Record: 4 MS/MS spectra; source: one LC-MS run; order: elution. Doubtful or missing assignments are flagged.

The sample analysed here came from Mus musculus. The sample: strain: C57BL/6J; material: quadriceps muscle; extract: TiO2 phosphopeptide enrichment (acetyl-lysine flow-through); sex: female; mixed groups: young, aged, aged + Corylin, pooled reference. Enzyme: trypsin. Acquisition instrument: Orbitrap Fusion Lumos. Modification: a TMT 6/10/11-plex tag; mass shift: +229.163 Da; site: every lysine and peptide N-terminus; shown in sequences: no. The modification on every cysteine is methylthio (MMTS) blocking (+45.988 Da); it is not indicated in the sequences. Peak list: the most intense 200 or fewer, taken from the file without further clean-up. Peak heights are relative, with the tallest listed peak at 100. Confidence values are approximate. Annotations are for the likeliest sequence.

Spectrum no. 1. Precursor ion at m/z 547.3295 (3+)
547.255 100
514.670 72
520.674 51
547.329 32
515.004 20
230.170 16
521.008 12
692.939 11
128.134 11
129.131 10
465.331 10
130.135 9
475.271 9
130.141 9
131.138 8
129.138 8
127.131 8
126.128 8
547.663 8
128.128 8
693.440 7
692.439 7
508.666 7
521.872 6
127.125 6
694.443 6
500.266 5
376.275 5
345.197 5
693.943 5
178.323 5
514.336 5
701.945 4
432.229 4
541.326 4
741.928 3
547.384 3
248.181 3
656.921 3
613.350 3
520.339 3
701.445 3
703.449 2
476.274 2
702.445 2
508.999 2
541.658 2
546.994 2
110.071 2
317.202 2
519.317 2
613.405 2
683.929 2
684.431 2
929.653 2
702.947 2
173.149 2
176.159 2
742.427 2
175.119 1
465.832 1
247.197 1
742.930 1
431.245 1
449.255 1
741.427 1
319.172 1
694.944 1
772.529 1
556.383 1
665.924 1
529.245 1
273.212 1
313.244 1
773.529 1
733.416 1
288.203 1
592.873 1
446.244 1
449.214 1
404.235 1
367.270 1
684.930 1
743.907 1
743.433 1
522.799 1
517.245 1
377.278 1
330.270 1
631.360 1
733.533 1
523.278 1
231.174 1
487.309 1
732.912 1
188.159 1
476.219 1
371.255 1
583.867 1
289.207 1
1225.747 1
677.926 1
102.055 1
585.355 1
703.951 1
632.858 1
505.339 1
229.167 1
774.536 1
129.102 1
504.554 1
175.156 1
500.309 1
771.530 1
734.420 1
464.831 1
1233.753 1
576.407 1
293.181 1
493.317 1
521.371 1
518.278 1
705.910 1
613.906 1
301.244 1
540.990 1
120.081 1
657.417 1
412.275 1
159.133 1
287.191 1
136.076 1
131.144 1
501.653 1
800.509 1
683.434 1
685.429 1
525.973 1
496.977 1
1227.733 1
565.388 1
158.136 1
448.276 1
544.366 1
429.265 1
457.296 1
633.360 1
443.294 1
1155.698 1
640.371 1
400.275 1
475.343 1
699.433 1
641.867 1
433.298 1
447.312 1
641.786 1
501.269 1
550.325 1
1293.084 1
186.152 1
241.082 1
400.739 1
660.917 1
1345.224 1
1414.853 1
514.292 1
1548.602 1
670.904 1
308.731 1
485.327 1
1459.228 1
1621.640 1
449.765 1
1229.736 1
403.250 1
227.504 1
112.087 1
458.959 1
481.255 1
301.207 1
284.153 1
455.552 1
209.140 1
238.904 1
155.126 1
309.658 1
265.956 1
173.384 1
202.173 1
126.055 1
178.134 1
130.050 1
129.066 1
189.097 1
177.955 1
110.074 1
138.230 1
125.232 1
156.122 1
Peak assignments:
ion	m/z
reporter ion	126.128
reporter ion	127.125
reporter ion	127.131
reporter ion	128.128
reporter ion	128.134
reporter ion	129.131
reporter ion	129.138
reporter ion	130.135
reporter ion	130.141
reporter ion	131.138
reporter ion	131.144
intact tag	230.170
intact tag+i	231.174
b1	317.202
y2^2	367.270
y1	376.275
y1+i	377.278
a2	403.250
b2	431.245
y4^2	465.331
y4^2+i	465.832
b3-98	500.266
b3-98+i	501.269
precursor-98^3	514.670
precursor-98^3+i	515.004
y5^2	521.872
precursor-18^3	541.326
precursor-18^3+i	541.658
precursor^3	547.329
precursor^3+i	547.663
y6-98^2	556.383
b7-98^2	583.867
b4-98	613.350
y7-98^2	613.405
y7-98^2+i	613.906
b7^2	632.858
b7^2+i	633.360
y2	733.533
y4	929.653
Top hit: SNS(+79.97)LPVKK
Estimated probability: 0.99
Mass error: -0.7 ppm
Organism: Mus musculus
Neutral mass: 1638.967 Da

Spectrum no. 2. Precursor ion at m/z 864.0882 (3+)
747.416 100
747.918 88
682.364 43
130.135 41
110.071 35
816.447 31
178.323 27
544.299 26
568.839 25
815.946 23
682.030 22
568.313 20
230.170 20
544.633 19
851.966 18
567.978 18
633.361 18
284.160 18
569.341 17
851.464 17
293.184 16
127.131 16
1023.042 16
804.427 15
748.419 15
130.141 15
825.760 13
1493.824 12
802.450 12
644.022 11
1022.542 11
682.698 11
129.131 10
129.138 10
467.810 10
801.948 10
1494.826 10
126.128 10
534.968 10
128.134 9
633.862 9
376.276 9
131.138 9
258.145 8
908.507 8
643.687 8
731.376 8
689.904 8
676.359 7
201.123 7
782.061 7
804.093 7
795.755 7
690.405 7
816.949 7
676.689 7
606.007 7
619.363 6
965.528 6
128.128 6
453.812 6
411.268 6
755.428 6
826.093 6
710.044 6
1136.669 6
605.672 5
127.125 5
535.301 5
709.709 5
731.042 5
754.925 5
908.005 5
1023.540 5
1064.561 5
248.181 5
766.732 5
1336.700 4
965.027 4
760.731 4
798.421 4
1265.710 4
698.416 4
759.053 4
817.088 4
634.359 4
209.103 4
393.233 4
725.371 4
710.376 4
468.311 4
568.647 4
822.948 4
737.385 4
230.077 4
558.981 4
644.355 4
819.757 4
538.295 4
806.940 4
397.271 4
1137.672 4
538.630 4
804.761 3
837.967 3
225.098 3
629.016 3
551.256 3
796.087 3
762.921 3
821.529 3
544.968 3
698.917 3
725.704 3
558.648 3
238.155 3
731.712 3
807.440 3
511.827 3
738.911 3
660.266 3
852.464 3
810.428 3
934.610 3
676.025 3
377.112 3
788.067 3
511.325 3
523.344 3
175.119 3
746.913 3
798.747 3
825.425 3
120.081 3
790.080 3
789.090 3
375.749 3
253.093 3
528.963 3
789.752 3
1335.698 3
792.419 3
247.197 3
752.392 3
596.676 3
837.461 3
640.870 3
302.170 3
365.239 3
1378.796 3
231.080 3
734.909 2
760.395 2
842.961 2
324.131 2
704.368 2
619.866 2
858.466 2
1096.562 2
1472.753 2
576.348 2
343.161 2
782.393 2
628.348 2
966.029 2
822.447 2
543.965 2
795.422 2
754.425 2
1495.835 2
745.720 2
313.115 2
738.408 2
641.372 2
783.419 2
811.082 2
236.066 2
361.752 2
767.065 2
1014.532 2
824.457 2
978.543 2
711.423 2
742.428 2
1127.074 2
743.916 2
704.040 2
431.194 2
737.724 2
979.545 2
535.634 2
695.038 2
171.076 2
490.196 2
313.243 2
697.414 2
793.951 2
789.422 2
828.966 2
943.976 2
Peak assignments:
ion	m/z
H immonium	110.071
reporter ion	126.128
reporter ion	127.125
reporter ion	127.131
reporter ion	128.128
reporter ion	128.134
reporter ion	129.131
reporter ion	129.138
reporter ion	130.135
reporter ion	130.141
reporter ion	131.138
y2-98	201.123
intact tag	230.170
y3-98	302.170
int. DHA	324.131
int. LND	343.161
a1	365.239
b2^2	375.749
int. NDM(+15.99)	377.112
b1	393.233
b3^2	411.268
b4^2	467.810
b4^2+i	468.311
int. LNDM(+15.99)	490.196
b5^2	511.325
b5^2+i	511.827
b6^2	568.839
b6^2+i	569.341
b7^2	633.361
b7^2+i	633.862
b7^2+2i	634.359
b8^2	689.904
b8^2+i	690.405
b9-18^2	738.408
b9-18^2+i	738.911
b9^2	747.416
b9^2+i	747.918
b9^2+2i	748.419
b10-18^2	806.940
b10-18^2+i	807.440
b10^2	815.946
b10^2+i	816.447
b10^2+2i	816.949
b3	821.529
b11^2	851.464
b11^2+i	851.966
b11^2+2i	852.464
b12^2	908.005
b12^2+i	908.507
b4	934.610
b13^2	965.027
b13^2+i	965.528
b13^2+2i	966.029
b14^2	1022.542
b14^2+i	1023.042
b14^2+2i	1023.540
b6	1136.669
b6+i	1137.672
b7	1265.710
b8	1378.796
b9	1493.824
b9+i	1494.826
b9+2i	1495.835
Top hit: YKAISDELDHALNDM(+15.99)TS(+79.97)I
Estimated probability: 0.70
Lower-ranked matches: YKAISDELDHALNDM(+15.99)T(+79.97)SI (prob. 0.25)
Organism: Mus musculus
Neutral mass: 2589.243 Da

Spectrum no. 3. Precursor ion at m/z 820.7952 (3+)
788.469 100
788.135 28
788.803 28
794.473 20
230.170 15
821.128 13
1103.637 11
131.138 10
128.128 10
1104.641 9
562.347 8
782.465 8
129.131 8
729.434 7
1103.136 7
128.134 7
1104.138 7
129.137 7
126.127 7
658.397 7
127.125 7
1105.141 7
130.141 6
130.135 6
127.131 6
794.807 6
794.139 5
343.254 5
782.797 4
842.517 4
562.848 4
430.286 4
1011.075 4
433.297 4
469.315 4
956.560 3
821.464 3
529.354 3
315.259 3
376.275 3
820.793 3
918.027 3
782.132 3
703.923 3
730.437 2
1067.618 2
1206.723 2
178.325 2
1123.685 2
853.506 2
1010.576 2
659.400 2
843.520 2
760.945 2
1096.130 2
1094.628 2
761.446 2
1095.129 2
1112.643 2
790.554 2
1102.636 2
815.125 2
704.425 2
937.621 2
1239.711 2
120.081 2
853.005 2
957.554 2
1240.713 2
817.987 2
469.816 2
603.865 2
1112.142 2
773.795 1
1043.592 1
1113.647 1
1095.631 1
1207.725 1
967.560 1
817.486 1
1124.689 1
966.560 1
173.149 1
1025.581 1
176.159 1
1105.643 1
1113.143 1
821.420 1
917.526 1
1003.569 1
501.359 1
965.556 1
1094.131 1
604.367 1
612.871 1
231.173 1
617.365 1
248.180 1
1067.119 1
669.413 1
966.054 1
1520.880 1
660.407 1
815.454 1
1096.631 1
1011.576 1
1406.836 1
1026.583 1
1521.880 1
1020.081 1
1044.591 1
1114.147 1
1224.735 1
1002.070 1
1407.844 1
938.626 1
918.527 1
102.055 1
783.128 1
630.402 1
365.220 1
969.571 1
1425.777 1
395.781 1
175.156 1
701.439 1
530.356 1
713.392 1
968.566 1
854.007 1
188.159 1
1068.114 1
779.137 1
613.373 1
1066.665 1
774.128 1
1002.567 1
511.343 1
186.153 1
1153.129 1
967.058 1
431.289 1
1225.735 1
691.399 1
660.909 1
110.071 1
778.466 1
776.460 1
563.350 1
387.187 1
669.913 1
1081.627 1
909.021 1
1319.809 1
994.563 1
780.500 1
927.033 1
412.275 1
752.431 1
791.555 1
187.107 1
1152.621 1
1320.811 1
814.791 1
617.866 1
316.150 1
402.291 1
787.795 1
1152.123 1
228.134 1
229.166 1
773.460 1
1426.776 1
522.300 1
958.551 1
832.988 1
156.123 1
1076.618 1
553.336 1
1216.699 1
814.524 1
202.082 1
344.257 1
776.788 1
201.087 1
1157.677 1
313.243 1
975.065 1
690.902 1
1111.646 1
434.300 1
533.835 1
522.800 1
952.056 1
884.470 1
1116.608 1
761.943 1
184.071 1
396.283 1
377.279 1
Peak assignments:
ion	m/z
E immonium	102.055
F immonium	120.081
reporter ion	126.127
reporter ion	127.125
reporter ion	127.131
reporter ion	128.128
reporter ion	128.134
reporter ion	129.131
reporter ion	129.137
reporter ion	130.135
reporter ion	130.141
reporter ion	131.138
intact tag	230.170
intact tag+i	231.173
a1	315.259
int. SVE	316.150
b1	343.254
b1+i	344.257
y1	376.275
y1+i	377.279
int. SVEA	387.187
y3^2	395.781
y3^2+i	396.283
a2	402.291
b2-18	412.275
b2	430.286
b2+i	431.289
y2	433.297
y2+i	434.300
y4^2	469.315
y4^2+i	469.816
a3	501.359
b3-18	511.343
b3	529.354
b3+i	530.356
y5^2	533.835
y6-18^2	553.336
y6^2	562.347
y6^2+i	562.848
y6^2+2i	563.350
y7-98^2	603.865
y7-98^2+i	604.367
a4	630.402
b4	658.397
b4+i	659.400
b4+2i	660.407
int. GEFK	691.399
a5	701.439
y9-98^2	703.923
y9-98^2+i	704.425
b5	729.434
b5+i	730.437
y10-98^2	760.945
y10-98^2+i	761.446
y10-98^2+2i	761.943
precursor-98^3	788.135
y3	790.554
y3+i	791.555
a6	814.524
precursor-18^3	814.791
precursor-17^3	815.125
precursor-17^3+i	815.454
y11-98^2	817.486
y11-98^2+i	817.987
precursor^3	820.793
b6	842.517
b6+i	843.520
y12-98^2	853.005
y12-98^2+i	853.506
y12-98^2+2i	854.007
y13-98^2	917.526
y4	937.621
y4+i	938.626
b7	956.560
b7+i	957.554
b7+2i	958.551
b14-98^2	965.556
b14-98^2+i	966.054
b14-98^2+2i	966.560
b14-98^2+3i	967.058
y15-98^2	1010.576
y15-98^2+i	1011.075
y15-98^2+2i	1011.576
b8-18	1025.581
b8-18+i	1026.583
b8	1043.592
b8+i	1044.591
y5	1066.665
y6	1123.685
y6+i	1124.689
y7-98	1206.723
y7-98+i	1207.725
b10-98	1239.711
b10-98+i	1240.713
y8-98	1319.809
y8-98+i	1320.811
y9-98	1406.836
y9-98+i	1407.844
b12-98	1425.777
b12-98+i	1426.776
y10-98	1520.880
y10-98+i	1521.880
Top hit: LSVEALNSLT(+79.97)GEFKGK
Estimated probability: 0.95
Lower-ranked matches: LSVEALNS(+79.97)LTGEFKGK (prob. 0.05)
Mass error: -0.3 ppm
Organism: Mus musculus
Neutral mass: 2459.364 Da

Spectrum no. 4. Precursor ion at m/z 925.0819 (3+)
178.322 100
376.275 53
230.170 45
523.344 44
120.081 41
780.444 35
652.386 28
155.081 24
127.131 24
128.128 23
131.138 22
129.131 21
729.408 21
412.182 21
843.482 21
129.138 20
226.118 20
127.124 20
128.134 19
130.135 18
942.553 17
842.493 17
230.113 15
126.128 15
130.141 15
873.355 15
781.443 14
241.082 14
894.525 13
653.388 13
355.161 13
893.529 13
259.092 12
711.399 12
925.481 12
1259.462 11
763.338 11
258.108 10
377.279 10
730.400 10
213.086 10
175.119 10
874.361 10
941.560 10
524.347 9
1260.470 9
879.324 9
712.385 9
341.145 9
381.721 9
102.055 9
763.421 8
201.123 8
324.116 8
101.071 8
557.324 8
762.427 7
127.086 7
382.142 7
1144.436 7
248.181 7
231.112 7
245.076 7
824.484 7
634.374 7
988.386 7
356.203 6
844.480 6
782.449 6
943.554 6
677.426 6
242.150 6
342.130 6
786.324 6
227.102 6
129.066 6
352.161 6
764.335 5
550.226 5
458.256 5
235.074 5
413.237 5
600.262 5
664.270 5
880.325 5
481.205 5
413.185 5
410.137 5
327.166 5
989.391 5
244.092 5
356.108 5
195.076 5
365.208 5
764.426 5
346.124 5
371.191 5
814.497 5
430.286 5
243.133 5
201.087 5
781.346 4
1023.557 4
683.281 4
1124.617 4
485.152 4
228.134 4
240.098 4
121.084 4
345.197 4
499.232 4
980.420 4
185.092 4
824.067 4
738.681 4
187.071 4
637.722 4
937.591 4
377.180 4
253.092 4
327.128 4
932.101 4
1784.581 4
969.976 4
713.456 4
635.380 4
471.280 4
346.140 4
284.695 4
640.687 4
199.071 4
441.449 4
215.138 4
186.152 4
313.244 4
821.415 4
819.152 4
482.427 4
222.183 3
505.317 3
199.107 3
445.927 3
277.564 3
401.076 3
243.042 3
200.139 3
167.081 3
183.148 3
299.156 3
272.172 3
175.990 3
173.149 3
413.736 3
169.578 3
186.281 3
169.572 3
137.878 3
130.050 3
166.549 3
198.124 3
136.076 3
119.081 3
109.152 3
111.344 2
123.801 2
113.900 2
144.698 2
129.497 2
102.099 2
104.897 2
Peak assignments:
ion	m/z
Q immonium	101.071
E immonium	102.055
F immonium	120.081
F immonium+i	121.084
reporter ion	126.128
reporter ion	127.124
reporter ion	127.131
reporter ion	128.128
reporter ion	128.134
reporter ion	129.131
reporter ion	129.138
reporter ion	130.135
reporter ion	130.141
reporter ion	131.138
Y immonium	136.076
y1	175.119
intact tag	230.170
y2	324.116
b2	458.256
b3	557.324
y4	600.262
b5-18	711.399
b5-17	712.385
b5	729.408
y6	786.324
a6	814.497
b6-18	824.484
b6	842.493
y7	873.355
y7+i	874.361
b7	941.560
y8	988.386
y8+i	989.391
y10-98	1144.436
y11-98	1259.462
y11-98+i	1260.470
Top hit: NNVATLVFTQVDSS(+79.97)DSGEYICR
Estimated probability: 0.55
Lower-ranked matches: NNVATLVFTQVDS(+79.97)SDSGEYICR (prob. 0.40)
Organism: Mus musculus
Neutral mass: 2772.224 Da